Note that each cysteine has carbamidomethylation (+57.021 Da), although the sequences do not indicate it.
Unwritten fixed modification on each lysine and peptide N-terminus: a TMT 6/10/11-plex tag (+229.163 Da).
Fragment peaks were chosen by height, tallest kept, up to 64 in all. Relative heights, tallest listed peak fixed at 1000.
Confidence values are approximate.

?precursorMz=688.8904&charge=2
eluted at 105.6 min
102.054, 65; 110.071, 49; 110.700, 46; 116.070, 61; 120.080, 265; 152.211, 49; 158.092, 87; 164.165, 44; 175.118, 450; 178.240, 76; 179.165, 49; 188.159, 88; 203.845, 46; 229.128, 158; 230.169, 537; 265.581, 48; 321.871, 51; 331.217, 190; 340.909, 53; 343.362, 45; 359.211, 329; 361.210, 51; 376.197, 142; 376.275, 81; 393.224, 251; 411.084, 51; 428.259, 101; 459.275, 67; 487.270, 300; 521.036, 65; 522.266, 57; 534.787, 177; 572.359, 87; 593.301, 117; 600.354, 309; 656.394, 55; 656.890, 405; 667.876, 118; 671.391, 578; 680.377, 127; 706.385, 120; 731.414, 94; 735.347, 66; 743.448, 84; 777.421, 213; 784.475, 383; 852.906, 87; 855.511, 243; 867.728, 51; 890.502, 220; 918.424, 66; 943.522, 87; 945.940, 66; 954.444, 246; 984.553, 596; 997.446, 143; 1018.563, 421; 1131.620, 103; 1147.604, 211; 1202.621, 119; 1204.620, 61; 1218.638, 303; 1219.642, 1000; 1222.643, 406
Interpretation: EQLAIAEFAR, very high
Modified residues: only the fixed ones | Monoisotopic mass: 1375.7663 Da | Precursor mass error: -0.0 ppm | Matched intensity: 57% | Cleavages seen: 9 of 9 | Source protein: T-complex protein 1 subunit alpha (TCP1, A0ABI7Z4U7) | Species: Felis catus | Order not fixed by the main ion series: none
Annotated peaks: 102.054 (immonium E), 120.080 (immonium F), 158.092 (y1-NH3), 175.118 (y1), 229.128 (y2-NH3), 230.169 (whole tag), 331.217 (a1), 359.211 (b1), 376.197 (y3-NH3), 393.224 (y3), 459.275 (a2), 487.270 (b2), 522.266 (y4), 572.359 (a3), 593.301 (y5), 600.354 (b3), 671.391 (b4), 680.377 (precursor-NH3++), 706.385 (y6), 777.421 (y7), 784.475 (b5), 855.511 (b6), 890.502 (y8), 984.553 (b7), 1018.563 (y9), 1131.620 (b8)

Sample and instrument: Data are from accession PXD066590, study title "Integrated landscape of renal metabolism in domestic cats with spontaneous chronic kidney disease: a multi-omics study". In terms of species, the sample is from Felis catus. Experimental condition: material: kidney cortex. Cleavage enzyme: trypsin. Recorded on Orbitrap Fusion Lumos.